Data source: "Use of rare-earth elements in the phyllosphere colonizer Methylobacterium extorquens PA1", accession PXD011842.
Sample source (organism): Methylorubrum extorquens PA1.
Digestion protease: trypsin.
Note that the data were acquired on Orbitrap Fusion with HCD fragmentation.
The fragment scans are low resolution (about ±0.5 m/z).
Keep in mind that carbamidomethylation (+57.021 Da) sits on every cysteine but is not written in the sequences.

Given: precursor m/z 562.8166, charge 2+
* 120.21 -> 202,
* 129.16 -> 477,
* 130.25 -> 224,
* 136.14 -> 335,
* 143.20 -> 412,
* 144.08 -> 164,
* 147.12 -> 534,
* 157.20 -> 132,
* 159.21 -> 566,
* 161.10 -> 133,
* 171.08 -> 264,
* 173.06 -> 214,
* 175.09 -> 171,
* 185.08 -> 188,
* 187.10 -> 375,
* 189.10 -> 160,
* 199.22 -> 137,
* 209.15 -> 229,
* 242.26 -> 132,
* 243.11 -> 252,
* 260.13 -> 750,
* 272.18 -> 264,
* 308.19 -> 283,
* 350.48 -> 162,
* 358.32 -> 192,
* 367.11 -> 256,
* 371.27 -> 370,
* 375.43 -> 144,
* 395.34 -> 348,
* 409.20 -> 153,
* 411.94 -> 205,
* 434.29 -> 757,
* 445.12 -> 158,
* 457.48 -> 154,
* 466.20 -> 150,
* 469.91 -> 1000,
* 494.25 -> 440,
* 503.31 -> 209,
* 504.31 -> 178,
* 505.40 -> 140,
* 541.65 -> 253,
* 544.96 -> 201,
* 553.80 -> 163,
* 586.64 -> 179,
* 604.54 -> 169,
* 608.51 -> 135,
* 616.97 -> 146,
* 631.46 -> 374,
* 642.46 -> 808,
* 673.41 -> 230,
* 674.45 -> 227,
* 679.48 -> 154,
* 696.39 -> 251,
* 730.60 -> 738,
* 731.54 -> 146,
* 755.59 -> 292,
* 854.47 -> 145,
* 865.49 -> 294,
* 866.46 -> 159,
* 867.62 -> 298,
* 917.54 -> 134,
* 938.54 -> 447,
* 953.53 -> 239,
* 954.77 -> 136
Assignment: SVAHVIEEIK (probable)
Formula: C50H85N13O16 | Calculated monoisotopic mass: 1123.6237 Da | Error: -4.5 ppm | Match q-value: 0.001 | From protein: Hopanoid biosynthesis associated radical SAM protein HpnJ (hpnJ, A0A1S1P5S0) | Residues whose order the peaks leave open: S1-V2, I6-E8
Labelled peaks:
* 120.21 -> 202 = ?,
* 129.16 -> 477 = y1-H2O,
* 130.25 -> 224 = ?,
* 136.14 -> 335 = ?,
* 143.20 -> 412 = ?,
* 144.08 -> 164 = ?,
* 147.12 -> 534 = y1,
* 157.20 -> 132 = ?,
* 159.21 -> 566 = a2,
* 161.10 -> 133 = ?,
* 171.08 -> 264 = ?,
* 173.06 -> 214 = ?,
* 175.09 -> 171 = ?,
* 185.08 -> 188 = ?,
* 187.10 -> 375 = b2,
* 189.10 -> 160 = ?,
* 199.22 -> 137 = ?,
* 209.15 -> 229 = ?,
* 242.26 -> 132 = y2-H2O,
* 243.11 -> 252 = y2-NH3,
* 260.13 -> 750 = y2,
* 272.18 -> 264 = ?,
* 308.19 -> 283 = ?,
* 350.48 -> 162 = ?,
* 358.32 -> 192 = ?,
* 367.11 -> 256 = ?,
* 371.27 -> 370 = ?,
* 375.43 -> 144 = ?,
* 395.34 -> 348 = b4,
* 409.20 -> 153 = ?,
* 411.94 -> 205 = ?,
* 434.29 -> 757 = y7²⁺,
* 445.12 -> 158 = ?,
* 457.48 -> 154 = ?,
* 466.20 -> 150 = ?,
* 469.91 -> 1000 = y8²⁺,
* 494.25 -> 440 = b5,
* 503.31 -> 209 = ?,
* 504.31 -> 178 = ?,
* 505.40 -> 140 = ?,
* 541.65 -> 253 = ?,
* 544.96 -> 201 = ?,
* 553.80 -> 163 = precursor-H2O²⁺,
* 586.64 -> 179 = ?,
* 604.54 -> 169 = ?,
* 608.51 -> 135 = ?,
* 616.97 -> 146 = ?,
* 631.46 -> 374 = y5,
* 642.46 -> 808 = ?,
* 673.41 -> 230 = ?,
* 674.45 -> 227 = ?,
* 679.48 -> 154 = ?,
* 696.39 -> 251 = ?,
* 730.60 -> 738 = y6,
* 731.54 -> 146 = y6 M+1,
* 755.59 -> 292 = ?,
* 854.47 -> 145 = ?,
* 865.49 -> 294 = b8,
* 866.46 -> 159 = b8 M+1,
* 867.62 -> 298 = y7,
* 917.54 -> 134 = ?,
* 938.54 -> 447 = y8,
* 953.53 -> 239 = ?,
* 954.77 -> 136 = ?